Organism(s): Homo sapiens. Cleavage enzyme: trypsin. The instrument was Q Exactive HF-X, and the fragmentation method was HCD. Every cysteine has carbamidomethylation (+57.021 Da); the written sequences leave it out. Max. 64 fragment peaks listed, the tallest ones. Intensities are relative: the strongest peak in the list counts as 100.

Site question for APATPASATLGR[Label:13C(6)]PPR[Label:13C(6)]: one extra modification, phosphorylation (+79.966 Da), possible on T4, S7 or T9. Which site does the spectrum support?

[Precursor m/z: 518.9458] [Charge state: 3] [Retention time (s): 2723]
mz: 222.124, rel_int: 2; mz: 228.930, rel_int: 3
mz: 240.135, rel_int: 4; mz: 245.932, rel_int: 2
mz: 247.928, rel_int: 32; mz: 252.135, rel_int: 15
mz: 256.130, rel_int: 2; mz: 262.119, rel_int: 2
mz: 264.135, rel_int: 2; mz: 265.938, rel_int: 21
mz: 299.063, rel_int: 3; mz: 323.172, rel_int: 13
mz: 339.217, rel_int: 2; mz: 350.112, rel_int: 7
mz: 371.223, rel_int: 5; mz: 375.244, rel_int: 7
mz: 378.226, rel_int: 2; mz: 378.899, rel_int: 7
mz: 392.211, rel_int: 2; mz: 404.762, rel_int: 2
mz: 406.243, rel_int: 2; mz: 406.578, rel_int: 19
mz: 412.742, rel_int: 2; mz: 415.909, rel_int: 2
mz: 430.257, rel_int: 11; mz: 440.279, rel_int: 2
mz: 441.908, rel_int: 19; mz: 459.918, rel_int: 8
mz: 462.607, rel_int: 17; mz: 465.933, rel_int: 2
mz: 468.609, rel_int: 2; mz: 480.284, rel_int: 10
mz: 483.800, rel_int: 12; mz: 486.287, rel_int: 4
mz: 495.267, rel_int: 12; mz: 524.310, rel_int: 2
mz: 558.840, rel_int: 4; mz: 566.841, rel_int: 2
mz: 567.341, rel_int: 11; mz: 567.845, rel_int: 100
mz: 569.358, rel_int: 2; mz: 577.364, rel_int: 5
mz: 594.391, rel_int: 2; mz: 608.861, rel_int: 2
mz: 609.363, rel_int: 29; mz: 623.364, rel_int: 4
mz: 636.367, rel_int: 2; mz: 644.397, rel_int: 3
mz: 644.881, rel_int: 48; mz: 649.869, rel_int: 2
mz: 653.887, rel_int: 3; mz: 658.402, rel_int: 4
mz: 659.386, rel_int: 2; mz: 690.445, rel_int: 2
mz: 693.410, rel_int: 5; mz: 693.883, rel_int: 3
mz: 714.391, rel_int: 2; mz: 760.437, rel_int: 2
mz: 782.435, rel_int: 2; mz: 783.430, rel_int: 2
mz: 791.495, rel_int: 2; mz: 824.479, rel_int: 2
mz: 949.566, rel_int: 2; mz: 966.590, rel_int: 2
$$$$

So it is T4: APAT[Phospho]PASATLGR[Label:13C(6)]PPR[Label:13C(6)]. It is T4, and not S7, that fits y(9)++ at 483.800, y(11)++ at 567.845 and y(9) at 966.590. When tested against y(7)++ at 404.762, y(9)++ at 483.800 and y(11)++ at 567.845, the placement at T4 holds and the placement at T9 does not.

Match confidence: firm, 99%
Fragment ions: 567.845 -> y(11)++, 644.881 -> y(13)-H3PO4++, 609.363 -> y(12)-H3PO4++, 323.172 -> b(4)-H3PO4, 495.267 -> y(14)+++, 483.800 -> y(9)++, 350.112 -> PAT[Phospho] internal, 375.244 -> y(3), 693.410 -> y(14)-H3PO4++, 577.364 -> y(5)-NH3, 486.287 -> precursor-H3PO4+++, 558.840 -> y(11)-H2O++, 240.135 -> b(3), 404.762 -> y(7)++, 440.279 -> y(8)++, 949.566 -> y(9)-NH3, 791.495 -> y(7)-NH3, 966.590 -> y(9), 222.124 -> b(3)-H2O, 690.445 -> y(6)-NH3, 594.391 -> y(5), 256.130 -> PAS internal